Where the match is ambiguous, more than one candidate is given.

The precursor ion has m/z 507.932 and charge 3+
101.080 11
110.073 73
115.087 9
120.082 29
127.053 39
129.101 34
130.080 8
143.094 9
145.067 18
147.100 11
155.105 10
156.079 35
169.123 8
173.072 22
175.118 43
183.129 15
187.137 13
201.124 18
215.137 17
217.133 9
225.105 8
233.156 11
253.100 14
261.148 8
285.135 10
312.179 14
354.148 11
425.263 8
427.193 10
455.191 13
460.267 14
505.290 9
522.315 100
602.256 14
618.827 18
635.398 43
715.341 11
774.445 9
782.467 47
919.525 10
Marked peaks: 175.118 -> y1, 312.179 -> y2, 425.263 -> y3, 522.315 -> y4, 635.398 -> y5, 782.467 -> y6, 919.525 -> y7, 460.267 -> y7++, 618.827 -> y10++, 505.290 -> y4-NH3, 215.137 -> IT internal, 285.135 -> HF internal, 455.191 -> TTDH internal, 110.073 -> imm. H, 120.082 -> imm. F
Candidate: GDITTDHFLPIHR
Probability correct: 0.99
Modified residues: none
Molecular formula: C68H104N20O20
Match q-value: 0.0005
Order not fixed by the main ion series: G1-I3, T4-D6

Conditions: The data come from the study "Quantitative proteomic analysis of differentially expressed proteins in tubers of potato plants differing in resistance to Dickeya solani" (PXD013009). Organism(s): Solanum tuberosum. Conditions of this sample: material: tuber tissue. Protease for the digest: trypsin. Instrument: Q Exactive.